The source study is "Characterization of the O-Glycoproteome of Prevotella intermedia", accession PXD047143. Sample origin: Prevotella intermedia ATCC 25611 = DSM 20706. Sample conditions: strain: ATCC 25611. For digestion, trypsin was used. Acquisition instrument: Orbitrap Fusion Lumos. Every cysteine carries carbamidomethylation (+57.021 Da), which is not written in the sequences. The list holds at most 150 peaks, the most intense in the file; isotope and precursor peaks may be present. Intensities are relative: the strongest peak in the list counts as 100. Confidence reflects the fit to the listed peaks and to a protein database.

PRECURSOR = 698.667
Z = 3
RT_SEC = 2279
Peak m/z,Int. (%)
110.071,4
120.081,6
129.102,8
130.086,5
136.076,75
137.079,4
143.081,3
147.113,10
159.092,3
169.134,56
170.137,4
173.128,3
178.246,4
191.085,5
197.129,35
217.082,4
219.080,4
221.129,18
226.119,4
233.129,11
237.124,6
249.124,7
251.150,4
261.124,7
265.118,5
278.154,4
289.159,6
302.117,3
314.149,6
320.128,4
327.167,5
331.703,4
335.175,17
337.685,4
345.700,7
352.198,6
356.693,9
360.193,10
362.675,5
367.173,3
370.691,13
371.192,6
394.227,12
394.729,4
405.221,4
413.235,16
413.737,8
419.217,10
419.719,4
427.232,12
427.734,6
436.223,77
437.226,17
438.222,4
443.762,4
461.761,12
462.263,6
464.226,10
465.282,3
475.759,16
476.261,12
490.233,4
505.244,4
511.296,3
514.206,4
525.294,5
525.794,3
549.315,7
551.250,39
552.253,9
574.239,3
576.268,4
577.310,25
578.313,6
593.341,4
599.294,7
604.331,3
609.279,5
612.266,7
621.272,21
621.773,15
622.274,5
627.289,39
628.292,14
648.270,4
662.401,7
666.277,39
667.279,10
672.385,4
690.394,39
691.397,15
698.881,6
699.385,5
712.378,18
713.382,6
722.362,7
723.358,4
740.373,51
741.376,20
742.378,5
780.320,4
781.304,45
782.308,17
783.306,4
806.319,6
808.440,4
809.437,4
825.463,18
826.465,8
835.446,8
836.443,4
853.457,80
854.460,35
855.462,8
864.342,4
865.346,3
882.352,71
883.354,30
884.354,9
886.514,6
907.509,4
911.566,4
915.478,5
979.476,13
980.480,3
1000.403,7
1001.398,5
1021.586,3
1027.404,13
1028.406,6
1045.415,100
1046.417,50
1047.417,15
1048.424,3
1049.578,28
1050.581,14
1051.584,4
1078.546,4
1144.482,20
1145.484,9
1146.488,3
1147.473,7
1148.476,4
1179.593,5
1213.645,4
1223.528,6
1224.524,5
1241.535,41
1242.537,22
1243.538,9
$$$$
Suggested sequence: YPQTHLLPVYTDDN[Deamidated]TGMK, very strong
Mods: deamidation on N14
Calculated monoisotopic mass: 2092.9776 Da
Bond coverage: 15 of 17
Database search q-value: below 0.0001
Observed mass: 2092.979 Da
Marked peaks:
110.071 Imm-H
129.102 y1-H2O
130.086 y1-NH3
136.076 Imm-Y
137.079 Imm-Y isotope
147.113 y1
169.134 internal-PV-CO
170.137 internal-PV-CO isotope
197.129 internal-PV
217.082 internal-TD
226.119 internal-PQ
233.129 a2
237.124 internal-YT-CO
251.150 internal-HL
261.124 b2
265.118 internal-YT
278.154 y2
314.149 b5(2+)
327.167 internal-PQT
335.175 y3
352.198 internal-THL
360.193 internal-PVY
367.173 internal-QTH
370.691 b6(2+)
371.192 b6(2+) isotope
427.232 b7(2+)
427.734 b7(2+) isotope
436.223 y4
437.226 y4 isotope
464.226 internal-PQTH
465.282 internal-THLL
475.759 b8(2+)
476.261 b8(2+) isotope
490.233 b4
514.206 y9-H2O(2+)
525.294 b9(2+)
525.794 b9(2+) isotope
551.250 y5
552.253 y5 isotope
576.268 internal-PVYTD
577.310 internal-PQTHL
578.313 internal-PQTHL isotope
599.294 a5
609.279 b5-H2O
612.266 y11-H2O(2+)
621.272 y11(2+)
621.773 y11(2+) isotope
622.274 y11(2+) 2nd isotope
627.289 b5
628.292 b5 isotope
648.270 y6-H2O
666.277 y6
667.279 y6 isotope
690.394 internal-PQTHLL
691.397 internal-PQTHLL isotope
712.378 a6
713.382 a6 isotope
722.362 b6-H2O
740.373 b6
741.376 b6 isotope
742.378 b6 2nd isotope
781.304 y7
782.308 y7 isotope
783.306 y7 2nd isotope
825.463 a7
826.465 a7 isotope
835.446 b7-H2O
836.443 b7-H2O isotope
853.457 b7
854.460 b7 isotope
855.462 b7 2nd isotope
864.342 y8-H2O
865.346 y8-H2O isotope
882.352 y8
883.354 y8 isotope
884.354 y8 2nd isotope
1021.586 a9
1027.404 y9-H2O
1028.406 y9-H2O isotope
1045.415 y9
1046.417 y9 isotope
1047.417 y9 2nd isotope
1048.424 y9 3rd isotope
1049.578 b9
1050.581 b9 isotope
1051.584 b9 2nd isotope
1144.482 y10
1145.484 y10 isotope
1146.488 y10 2nd isotope
1223.528 y11-H2O
1224.524 y11-H2O isotope
1241.535 y11
1242.537 y11 isotope
1243.538 y11 2nd isotope